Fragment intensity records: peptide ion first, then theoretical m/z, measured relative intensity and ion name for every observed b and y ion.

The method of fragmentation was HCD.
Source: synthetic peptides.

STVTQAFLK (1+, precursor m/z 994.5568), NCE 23
389.203	73	b4
407.265	530	y3
478.302	652	y4
517.262	120	b5
588.299	614	b6
606.361	216	y5
707.409	453	y6
735.367	999	b7
806.477	80	y7
848.451	793	b8

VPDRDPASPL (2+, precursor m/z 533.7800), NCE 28
132.102	15	y1
197.128	16	b2
229.155	999	y2
312.155	5	b3
316.187	127	y3
340.672	4	b6(2+)
376.190	12	b7(2+)
419.706	32	b8(2+)
468.233	39	b9(2+)
484.246	165	y9(2+)
583.283	54	b5
680.336	8	b6
751.373	174	b7
755.405	9	y7
838.405	744	b8
870.432	48	y8
967.484	89	y9

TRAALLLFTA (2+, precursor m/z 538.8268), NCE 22
191.103	659	y2
338.171	224	y3
370.245	152	b7(2+)
443.779	357	b8(2+)
451.255	40	y4
494.303	532	b9(2+)
513.314	54	b5
626.398	239	b6
739.482	864	b7
886.551	999	b8

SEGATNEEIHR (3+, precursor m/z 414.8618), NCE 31
175.119	999	y1
217.082	853	b2
274.103	199	b3
312.178	698	y2
425.262	782	y3
449.723	711	y7(2+)
513.752	724	y9(2+)
554.305	714	y4
683.347	908	y5
797.390	672	y6
898.438	445	y7

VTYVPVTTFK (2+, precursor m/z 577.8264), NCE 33
147.113	26	y1
201.123	165	b2
294.181	58	y2
298.176	67	y5(2+)
346.703	119	y6(2+)
364.187	89	b3
395.229	89	y3
396.237	18	y7(2+)
463.255	13	b4
496.277	181	y4
560.308	7	b5
595.345	35	y5
692.398	999	y6
791.466	154	y7
954.529	197	y8
1055.577	62	y9

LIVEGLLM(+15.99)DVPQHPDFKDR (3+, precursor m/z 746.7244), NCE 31
175.119	408	y1
227.175	999	b2
290.146	65	y2
326.244	150	b3
455.286	58	b4
457.728	72	y7(2+)
512.308	119	b5
565.309	216	y4
570.283	424	y9(2+)
619.817	205	y10(2+)
677.331	146	y11(2+)
750.849	194	y12(2+)
777.389	575	y6
807.391	308	y13(2+)
837.432	40	b15(2+)
892.443	353	y15(2+)
910.966	61	b16(2+)
914.448	157	y7
956.965	219	y16(2+)
975.014	259	b17(2+)
1006.499	449	y17(2+)
1042.506	52	y8
1139.559	768	y9
1238.628	87	y10
1353.655	48	y11
1500.690	41	y12

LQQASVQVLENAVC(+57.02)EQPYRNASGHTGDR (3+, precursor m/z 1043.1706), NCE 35
175.119	999	y1
242.150	729	b2
347.167	64	y3
370.208	256	b3
441.246	132	b4
448.215	132	y4
528.278	77	b5
585.274	83	y5
627.346	71	b6
642.295	70	y6
665.816	144	y12(2+)
729.327	89	y7
729.845	169	y13(2+)
800.365	110	y8
874.382	128	y15(2+)
914.407	96	y9
923.916	132	y16(2+)
959.435	163	y17(2+)
1016.456	362	y18(2+)
1080.977	224	y19(2+)
1137.519	390	y20(2+)
1187.054	243	y21(2+)
1251.083	272	y22(2+)
1300.617	182	y23(2+)
1344.133	230	y24(2+)
1379.652	135	y25(2+)
1443.681	100	y26(2+)

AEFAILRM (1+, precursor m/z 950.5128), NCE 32
201.087	138	b2
306.159	99	y2
348.155	549	b3
419.193	999	b4
419.243	77	y3
532.277	365	b5
603.365	62	y5
645.361	90	b6
750.433	662	y6
801.462	360	b7

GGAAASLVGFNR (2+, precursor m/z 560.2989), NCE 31
115.050	17	b2
175.119	61	y1
186.087	489	b3
257.124	456	b4
289.162	70	y2
328.162	245	b5
396.722	7	y7(2+)
415.194	80	b6
432.240	6	y8(2+)
436.230	114	y3
467.759	3	y9(2+)
493.252	921	y4
503.277	4	y10(2+)
528.278	56	b7
592.320	860	y5
627.346	23	b8
684.367	5	b9
705.404	379	y6
792.436	999	y7
863.473	635	y8
934.510	121	y9
1005.548	8	y10

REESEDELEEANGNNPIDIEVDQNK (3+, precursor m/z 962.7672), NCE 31
147.113	209	y1
261.156	265	y2
389.214	172	y3
504.241	634	y4
559.236	161	b9(2+)
585.804	375	y10(2+)
603.310	420	y5
623.757	115	b10(2+)
631.268	131	b5
732.352	724	y6
744.808	119	b13(2+)
746.295	329	b6
845.436	463	y7
858.851	111	b15(2+)
875.338	679	b7
960.463	807	y8
988.422	573	b8
1073.547	254	y9
1117.464	539	b9
1170.600	999	y10
1246.507	461	b10
1284.643	223	y11
1317.544	304	b11
1431.587	180	b12
1488.609	92	b13
1602.651	138	b14
1716.694	133	b15

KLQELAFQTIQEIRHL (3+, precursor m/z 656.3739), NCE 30
132.102	807	y1
242.186	166	b2
269.161	326	y2
370.245	142	b3
415.742	131	b7(2+)
425.262	200	y3
454.769	92	y7(2+)
505.293	199	y8(2+)
530.295	276	b9(2+)
538.346	286	y4
569.322	162	y9(2+)
642.857	117	y10(2+)
667.389	458	y5
678.375	99	y11(2+)
683.409	462	b6
795.447	999	y6
799.438	116	y13(2+)
830.477	297	b7
849.981	148	b14(2+)
863.468	153	y14(2+)
908.531	289	y7
918.510	157	b15(2+)
920.010	195	y15(2+)
958.536	138	b8
1009.579	310	y8
1059.583	168	b9

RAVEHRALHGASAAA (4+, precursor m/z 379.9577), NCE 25
161.092	64	y2
357.537	109	b9(3+)
375.212	11	b6(2+)
376.544	391	b10(3+)
400.223	547	b11(3+)
410.730	8	b7(2+)
429.234	999	b12(3+)
452.913	340	b13(3+)
456.257	95	b4
467.272	55	b8(2+)
476.592	77	b14(3+)
535.802	129	b9(2+)
564.313	81	b10(2+)
599.831	91	b11(2+)
643.347	146	b12(2+)
678.866	292	b13(2+)

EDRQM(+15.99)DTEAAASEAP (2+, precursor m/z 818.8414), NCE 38
116.071	999	y1
187.108	603	y2
401.178	55	b3
446.677	103	b7(2+)
511.198	440	b8(2+)
546.717	724	b9(2+)
582.235	270	b10(2+)
617.754	49	b11(2+)
676.272	92	b5
791.299	223	b6
892.346	144	b7
1021.389	366	b8
1092.426	345	b9
1163.463	287	b10
1234.500	127	b11

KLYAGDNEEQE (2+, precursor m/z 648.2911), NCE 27
148.060	546	y1
242.186	123	b2
276.119	473	y2
381.693	20	b7(2+)
405.162	61	y3
405.250	310	b3
446.214	131	b8(2+)
476.287	263	b4
510.735	277	b9(2+)
533.308	72	b5
574.765	214	b10(2+)
762.378	188	b7
820.296	39	y7
891.421	659	b8
1020.463	999	b9
1054.396	45	y9
1148.522	269	b10